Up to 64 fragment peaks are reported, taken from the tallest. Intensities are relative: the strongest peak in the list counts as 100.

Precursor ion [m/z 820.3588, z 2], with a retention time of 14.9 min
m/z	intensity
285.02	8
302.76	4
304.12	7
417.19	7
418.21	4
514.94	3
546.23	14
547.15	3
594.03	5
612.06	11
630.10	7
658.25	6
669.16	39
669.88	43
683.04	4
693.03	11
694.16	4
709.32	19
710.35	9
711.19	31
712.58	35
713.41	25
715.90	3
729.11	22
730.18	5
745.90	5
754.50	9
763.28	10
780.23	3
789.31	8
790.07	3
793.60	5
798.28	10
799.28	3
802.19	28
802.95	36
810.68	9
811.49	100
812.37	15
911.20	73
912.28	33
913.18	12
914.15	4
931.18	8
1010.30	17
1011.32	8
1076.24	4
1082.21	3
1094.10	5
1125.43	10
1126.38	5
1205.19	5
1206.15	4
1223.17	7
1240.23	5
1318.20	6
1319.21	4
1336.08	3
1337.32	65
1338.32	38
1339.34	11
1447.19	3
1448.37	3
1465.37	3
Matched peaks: 304.12 -> y2 +ER; 417.19 -> y3 +I; 546.23 -> y4 +E; 709.32 -> y5 +Y; 911.20 -> y7 +SD; 1010.30 -> y8 +V; 1125.43 -> y9 +D; 1240.23 -> y10 +D; 1337.32 -> y11 +P; 669.16 -> y11^2; 712.58 -> y12^2 +S; 763.28 -> y13^2 +T; 514.94 -> b6; 630.10 -> b7 +D; 729.11 -> b8 +V; 931.18 -> b10 +SD; 1094.10 -> b11 +Y; 1223.17 -> b12 +E; 1465.37 -> b14 +IE; 285.02 -> b4-H2O; 612.06 -> b7-H2O; 711.19 -> b8-H2O; 798.28 -> b9-H2O; 1076.24 -> b11-H2O; 1205.19 -> b12-H2O; 811.49 -> precursor-H2O^2; 547.15 -> y4 iso1; 710.35 -> y5 iso1; 730.18 -> b8 iso1; 799.28 -> b9-H2O iso1; 912.28 -> y7 iso1; 1011.32 -> y8 iso1; 1126.38 -> y9 iso1; 1206.15 -> b12-H2O iso1; 1338.32 -> y11 iso1
Call: GGTSPDDVSDYEIER
Match confidence: near certain, 99%
Theoretical neutral mass: 1638.7009 Da
Precursor error: +1.3 ppm
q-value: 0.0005
Neutral mass: 1638.703 Da

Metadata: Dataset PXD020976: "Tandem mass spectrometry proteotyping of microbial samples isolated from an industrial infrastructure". Cell pellets lysed in LDS buffer with bead-beating, short SDS-PAGE migration, in-gel trypsin digestion, nanoLC C18 gradient, LTQ-Orbitrap XL MS/MS. Digestion protease: trypsin. Fragment m/z values are accurate only to about 0.5.